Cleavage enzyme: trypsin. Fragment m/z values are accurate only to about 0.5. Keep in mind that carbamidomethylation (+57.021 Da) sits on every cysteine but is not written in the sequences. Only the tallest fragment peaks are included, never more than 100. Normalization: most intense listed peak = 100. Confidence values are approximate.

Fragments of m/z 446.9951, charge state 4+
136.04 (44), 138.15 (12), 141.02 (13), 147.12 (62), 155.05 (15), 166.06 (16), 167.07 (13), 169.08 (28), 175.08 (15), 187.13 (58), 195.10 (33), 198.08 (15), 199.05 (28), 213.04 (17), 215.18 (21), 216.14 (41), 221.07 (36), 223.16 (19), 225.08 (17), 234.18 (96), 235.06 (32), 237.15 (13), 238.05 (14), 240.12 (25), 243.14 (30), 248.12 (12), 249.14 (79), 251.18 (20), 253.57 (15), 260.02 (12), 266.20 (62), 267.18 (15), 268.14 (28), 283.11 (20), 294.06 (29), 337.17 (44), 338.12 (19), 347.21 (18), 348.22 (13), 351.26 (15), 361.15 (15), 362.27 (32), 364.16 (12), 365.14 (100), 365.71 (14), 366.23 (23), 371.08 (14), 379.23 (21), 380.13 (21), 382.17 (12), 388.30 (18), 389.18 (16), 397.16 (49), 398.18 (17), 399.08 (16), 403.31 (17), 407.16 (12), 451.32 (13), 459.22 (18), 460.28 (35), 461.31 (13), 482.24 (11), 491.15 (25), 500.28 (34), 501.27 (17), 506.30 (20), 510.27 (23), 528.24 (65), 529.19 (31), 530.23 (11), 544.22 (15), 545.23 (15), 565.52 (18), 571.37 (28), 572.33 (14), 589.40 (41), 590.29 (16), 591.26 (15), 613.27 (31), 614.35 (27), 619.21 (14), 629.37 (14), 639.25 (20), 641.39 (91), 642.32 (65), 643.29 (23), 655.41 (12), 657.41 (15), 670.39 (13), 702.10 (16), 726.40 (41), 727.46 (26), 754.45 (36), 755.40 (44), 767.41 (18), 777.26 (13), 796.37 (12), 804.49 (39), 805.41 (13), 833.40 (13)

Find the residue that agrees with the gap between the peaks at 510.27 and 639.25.
For a gap of 128.98, the match is glutamate (E), with residue mass 129.04.

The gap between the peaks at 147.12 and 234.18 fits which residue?
The residue mass of serine (S) is 87.03, which matches the gap of 87.06.

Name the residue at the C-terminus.
Lysine, written K.

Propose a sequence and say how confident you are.
MQHLEQTLSKELISK [0.99]

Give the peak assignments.
234.18 (y2); 147.12 (y1); 397.16 (b3); 589.40 (y5); 804.49 (y7); 460.28 (y4); 571.37 (y5-H2O); 199.05 (b3 2+); 510.27 (b4); 380.13 (b3-NH3); 639.25 (b5); 767.41 (b6 or b13-H2O 2+); 347.21 (y3); 398.18 (b3 iso1); 590.29 (y5 iso1); 461.31 (y4 iso1); 805.41 (y7 iso1); 260.02 (b2)

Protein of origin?
Alpha-1-antitrypsin 1-1 (Serpina1a, P07758), residues 278 to 292; it is shared, with other genes numbering 2.

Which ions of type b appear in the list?
b2, b3, b4 and b5.

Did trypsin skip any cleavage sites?
Missed sites: 1, after K10.

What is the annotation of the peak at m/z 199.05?
You are looking at b3 2+ at m/z 199.05, which corresponds to the first 3 residues (MQH), charge 2+.